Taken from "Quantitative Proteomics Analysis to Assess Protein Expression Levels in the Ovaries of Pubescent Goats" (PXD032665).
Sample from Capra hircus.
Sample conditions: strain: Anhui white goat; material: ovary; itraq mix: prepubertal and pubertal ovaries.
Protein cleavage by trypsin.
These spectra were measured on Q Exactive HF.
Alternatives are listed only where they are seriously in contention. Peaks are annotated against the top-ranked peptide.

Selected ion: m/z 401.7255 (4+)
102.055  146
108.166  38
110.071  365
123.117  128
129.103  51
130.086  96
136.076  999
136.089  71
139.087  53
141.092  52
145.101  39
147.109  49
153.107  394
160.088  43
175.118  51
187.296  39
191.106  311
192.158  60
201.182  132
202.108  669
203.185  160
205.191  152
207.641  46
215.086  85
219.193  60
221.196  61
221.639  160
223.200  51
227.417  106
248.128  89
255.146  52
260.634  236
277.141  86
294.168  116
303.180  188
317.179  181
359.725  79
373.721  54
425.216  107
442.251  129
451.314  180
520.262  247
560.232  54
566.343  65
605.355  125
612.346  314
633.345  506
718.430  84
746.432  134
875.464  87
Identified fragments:
imm E: 102.06
imm H: 110.07
imm Y: 136.08
b4++: 260.63
b2-NH3: 277.14
b2: 294.17
b5++: 317.18
b6++: 373.72
y1: 451.31
b4: 520.26
y2: 566.34
a5: 605.36
b5: 633.35
a6: 718.43
b6: 746.43
b7: 875.46
Candidates:
1) HRPELIEYDK[+304.2054], 99%
Modified residues: an iTRAQ 8-plex tag on K10
Molecular formula: C65[13C]7H114N19[15N]O21
Mass error: +3.5 ppm
Matched intensity: 46%
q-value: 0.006